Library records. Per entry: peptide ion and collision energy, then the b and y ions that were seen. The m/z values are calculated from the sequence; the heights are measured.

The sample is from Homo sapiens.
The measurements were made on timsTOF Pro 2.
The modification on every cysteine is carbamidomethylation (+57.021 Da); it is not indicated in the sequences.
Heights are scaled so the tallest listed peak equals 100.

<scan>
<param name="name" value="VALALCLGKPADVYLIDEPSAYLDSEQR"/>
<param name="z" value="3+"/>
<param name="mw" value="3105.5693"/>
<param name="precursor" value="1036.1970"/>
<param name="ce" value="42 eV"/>
<mz>355.234 432.220 468.318 519.252 583.278 605.337 628.349 634.279 647.799 654.871 705.313 736.403 741.433 747.363 761.855 792.945 798.454 818.397 907.000 910.427 926.549 971.521 981.464 1068.496 1091.021 1165.548 1209.666 1294.591 1308.734 1376.679 1409.618 1471.798 1522.702 1584.882 1697.966</mz>
<intensity>22.0 10.2 30.5 9.3 45.8 100.0 33.9 25.4 9.3 39.8 39.0 61.9 37.3 28.0 38.1 19.5 44.9 55.9 27.1 35.6 42.4 38.1 19.5 22.9 35.6 70.4 9.3 38.1 23.7 48.3 8.5 17.8 17.8 10.2 29.7</intensity>
<label>"b4" "y3" "b5" "y4" "y10^2+" "b12^2+" "b6" "y5" "y11^2+" "b13^2+" "y12^2+" "b14^2+" "b7" "y6" "y13^2+" "b15^2+" "b8" "y14^2+" "b17^2+" "y7" "b9" "b18^2+" "y8" "y9" "y19^2+" "y10" "b12" "y11" "b13" "y24^2+" "y12" "b14" "y13" "b15" "b16"</label>
</scan>

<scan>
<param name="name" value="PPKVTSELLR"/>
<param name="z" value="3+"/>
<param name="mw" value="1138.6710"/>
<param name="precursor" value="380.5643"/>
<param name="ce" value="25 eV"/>
<mz>288.203 323.208 401.287 530.330 617.362 718.409 817.478</mz>
<intensity>100.0 47.7 47.7 25.0 70.5 50.0 65.9</intensity>
<label>"y2" "b3" "y3" "y4" "y5" "y6" "y7"</label>
</scan>

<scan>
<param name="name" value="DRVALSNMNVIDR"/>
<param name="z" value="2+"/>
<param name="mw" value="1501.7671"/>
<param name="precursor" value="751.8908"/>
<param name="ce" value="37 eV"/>
<mz>272.135 371.204 555.325 756.400 861.425 1061.541 1100.552 1132.578 1213.636 1328.663</mz>
<intensity>71.6 48.4 92.6 43.2 43.2 48.4 71.6 12.6 67.4 100.0</intensity>
<label>"b2" "b3" "b5" "b7" "y7" "y9" "b10" "y10" "b11" "b12"</label>
</scan>

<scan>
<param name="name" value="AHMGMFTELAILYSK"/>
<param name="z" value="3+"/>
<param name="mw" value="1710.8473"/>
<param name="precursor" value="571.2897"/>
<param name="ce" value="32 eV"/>
<mz>340.144 397.165 397.208 453.186 510.292 528.206 623.376 675.274 694.413 807.497 905.364 1018.448 1089.486</mz>
<intensity>31.9 63.9 100.0 66.7 33.3 34.7 40.3 48.6 63.9 31.9 44.4 41.7 40.3</intensity>
<label>"b3" "b4" "y3" "b8^2+" "y4" "b5" "y5" "b6" "y6" "y7" "b8" "b9" "b10"</label>
</scan>

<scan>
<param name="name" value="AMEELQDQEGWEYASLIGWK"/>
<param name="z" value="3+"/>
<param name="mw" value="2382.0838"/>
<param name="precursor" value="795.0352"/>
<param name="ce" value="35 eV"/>
<mz>332.127 333.192 390.214 461.170 469.261 503.298 533.782 574.254 616.382 626.822 702.313 703.414 774.451 817.340 937.514 945.398 1066.557 1074.441 1131.462 1309.658 1317.542 1438.700 1446.584</mz>
<intensity>21.0 38.7 77.4 75.8 35.5 90.3 17.7 17.7 96.8 19.4 75.8 82.3 100.0 85.5 62.9 40.3 67.7 51.6 46.8 96.8 67.7 38.7 66.1</intensity>
<label>"b3" "y2" "y3" "b4" "y8^2+" "y4" "y9^2+" "b5" "y5" "y10^2+" "b6" "y6" "y7" "b7" "y8" "b8" "y9" "b9" "b10" "y11" "b11" "y12" "b12"</label>
</scan>

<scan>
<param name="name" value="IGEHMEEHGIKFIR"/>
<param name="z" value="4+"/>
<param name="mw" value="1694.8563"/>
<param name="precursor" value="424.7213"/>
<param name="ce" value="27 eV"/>
<mz>435.271 435.769 500.290 563.366 630.332 676.450 733.472 870.531 999.573 1128.616</mz>
<intensity>96.9 10.4 37.5 56.2 100.0 42.7 10.4 45.8 25.0 10.4</intensity>
<label>"y3" "y7^2+" "y8^2+" "y4" "y10^2+" "y5" "y6" "y7" "y8" "y9"</label>
</scan>

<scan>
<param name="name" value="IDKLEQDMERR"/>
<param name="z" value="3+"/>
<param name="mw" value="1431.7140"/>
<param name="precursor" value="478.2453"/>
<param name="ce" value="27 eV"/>
<mz>296.155 331.220 353.669 417.698 482.219 538.761 591.303 602.809 660.322 706.330 834.389 842.425 963.431</mz>
<intensity>83.4 19.8 52.9 38.0 80.2 100.0 36.4 81.0 71.1 9.1 21.5 20.7 24.0</intensity>
<label>"y4^2+" "y2" "y5^2+" "y6^2+" "y7^2+" "y8^2+" "y4" "y9^2+" "y10^2+" "y5" "y6" "b7" "y7"</label>
</scan>

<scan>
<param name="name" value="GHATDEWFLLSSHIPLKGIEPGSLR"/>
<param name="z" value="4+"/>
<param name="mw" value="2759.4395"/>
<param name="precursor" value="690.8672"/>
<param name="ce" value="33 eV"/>
<mz>265.158 266.125 399.164 432.257 472.698 478.780 482.199 529.241 529.309 535.322 583.848 585.783 611.242 658.352 708.920 741.344 771.436 795.952 797.321 828.457 852.494 902.954 909.036 944.390 982.570 995.513 1057.474 1069.636 1075.610 1166.689 1170.558 1481.681</mz>
<intensity>52.1 58.2 51.0 41.8 59.2 30.6 11.2 32.6 100.0 51.0 45.9 74.5 26.5 36.7 43.9 24.5 24.5 37.7 67.3 35.7 80.6 13.3 37.7 70.4 86.7 28.6 27.5 65.3 54.1 46.9 40.8 26.5</intensity>
<label>"y5^2+" "b3" "b7^2+" "y4" "b8^2+" "y9^2+" "b5" "b9^2+" "y5" "y10^2+" "y11^2+" "b10^2+" "b6" "y6" "y13^2+" "b13^2+" "y7" "y15^2+" "b7" "y8" "y16^2+" "b16^2+" "y17^2+" "b8" "y18^2+" "b18^2+" "b9" "y10" "y19^2+" "y11" "b10" "b13"</label>
</scan>

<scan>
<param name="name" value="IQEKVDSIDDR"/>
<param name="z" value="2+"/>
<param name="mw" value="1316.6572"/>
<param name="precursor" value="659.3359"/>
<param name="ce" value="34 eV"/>
<mz>242.150 290.146 371.193 405.173 518.257 598.356 605.289 720.316 819.384 913.499 947.479 1028.526 1076.522</mz>
<intensity>19.3 52.6 43.8 44.7 25.4 41.2 33.3 100.0 22.8 46.5 57.0 53.5 8.8</intensity>
<label>"b2" "y2" "b3" "y3" "y4" "b5" "y5" "y6" "y7" "b8" "y8" "b9" "y9"</label>
</scan>

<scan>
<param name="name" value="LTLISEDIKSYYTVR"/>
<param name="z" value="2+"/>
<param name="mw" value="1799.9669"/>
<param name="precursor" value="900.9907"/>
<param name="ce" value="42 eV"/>
<mz>328.223 441.307 538.298 657.382 701.362 772.409 788.394 885.493 916.489 1029.573 1144.600 1360.674 1473.758 1687.890</mz>
<intensity>82.0 46.0 56.0 94.0 100.0 80.0 92.0 46.0 80.0 44.0 88.0 30.0 64.0 56.0</intensity>
<label>"b3" "b4" "y4" "b6" "y5" "b7" "y6" "b8" "y7" "y8" "y9" "y11" "y12" "y14"</label>
</scan>

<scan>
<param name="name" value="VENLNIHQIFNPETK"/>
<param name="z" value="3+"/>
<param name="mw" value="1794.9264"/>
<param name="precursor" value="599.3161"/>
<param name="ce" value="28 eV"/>
<mz>229.118 248.160 456.245 474.256 557.288 570.288 588.299 604.825 613.830 670.852 727.394 735.367 784.415 848.451 848.936 948.490 976.510 1113.569 1226.653 1340.696</mz>
<intensity>39.4 48.4 29.5 56.5 56.5 38.5 38.5 100.0 68.0 45.9 8.2 8.2 39.4 20.5 19.7 40.2 8.2 37.7 38.5 18.0</intensity>
<label>"b2" "y2" "b4" "y4" "y9^2+" "b5" "y5" "b10^2+" "y10^2+" "y11^2+" "y12^2+" "y6" "y13^2+" "y7" "y14^2+" "b8" "y8" "y9" "y10" "y11"</label>
</scan>

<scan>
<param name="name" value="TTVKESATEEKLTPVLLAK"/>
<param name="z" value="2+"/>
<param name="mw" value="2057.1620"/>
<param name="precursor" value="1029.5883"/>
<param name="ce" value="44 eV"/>
<mz>640.439 646.341 1076.511 1341.799 1412.836</mz>
<intensity>80.0 100.0 43.3 51.7 18.3</intensity>
<label>"y6" "b6" "b10" "y12" "y13"</label>
</scan>